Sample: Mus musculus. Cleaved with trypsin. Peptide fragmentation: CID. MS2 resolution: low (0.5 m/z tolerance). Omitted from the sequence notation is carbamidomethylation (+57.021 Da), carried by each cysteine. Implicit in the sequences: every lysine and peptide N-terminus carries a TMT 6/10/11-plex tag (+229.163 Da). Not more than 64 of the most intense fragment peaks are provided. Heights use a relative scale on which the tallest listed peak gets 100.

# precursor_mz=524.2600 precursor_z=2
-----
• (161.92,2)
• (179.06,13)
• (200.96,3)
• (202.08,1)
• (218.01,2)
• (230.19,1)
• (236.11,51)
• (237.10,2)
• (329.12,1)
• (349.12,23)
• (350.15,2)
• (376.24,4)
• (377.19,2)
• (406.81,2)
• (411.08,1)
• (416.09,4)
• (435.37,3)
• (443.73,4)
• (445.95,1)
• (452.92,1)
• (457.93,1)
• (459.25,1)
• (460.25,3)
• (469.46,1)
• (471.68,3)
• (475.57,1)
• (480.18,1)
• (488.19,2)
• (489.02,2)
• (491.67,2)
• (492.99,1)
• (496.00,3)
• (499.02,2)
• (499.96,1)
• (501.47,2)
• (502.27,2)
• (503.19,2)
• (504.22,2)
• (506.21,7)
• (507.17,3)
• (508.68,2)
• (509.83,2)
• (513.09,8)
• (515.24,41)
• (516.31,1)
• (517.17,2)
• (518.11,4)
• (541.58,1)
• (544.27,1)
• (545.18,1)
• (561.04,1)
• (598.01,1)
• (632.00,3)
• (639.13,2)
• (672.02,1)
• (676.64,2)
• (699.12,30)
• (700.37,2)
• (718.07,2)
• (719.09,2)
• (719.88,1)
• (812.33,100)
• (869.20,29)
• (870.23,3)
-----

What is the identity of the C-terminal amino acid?
C = cysteine.

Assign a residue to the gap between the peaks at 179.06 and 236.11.
The spacing of 57.05 matches glycine (G), whose residue mass is 57.02.

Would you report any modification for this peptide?
Nope.

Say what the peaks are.
ion	m/z
y1 +C	179.06
y2 +G	236.11
y3 +L	349.12
y5 +PW	632.00
b2 +AD	416.09
b3 +P	513.09
b4 +W	699.12
b5 +L	812.33
b6 +G	869.20
y1-NH3	161.92
precursor-H2O^2	515.24
y3 iso1	350.15
b6 iso1	870.23

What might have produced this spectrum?
ADPWLGC, 98%

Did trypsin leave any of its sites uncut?
Zero missed sites.

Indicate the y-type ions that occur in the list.
y1, y2, y3 and y5.

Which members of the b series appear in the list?
b2, b3, b4, b5 and b6.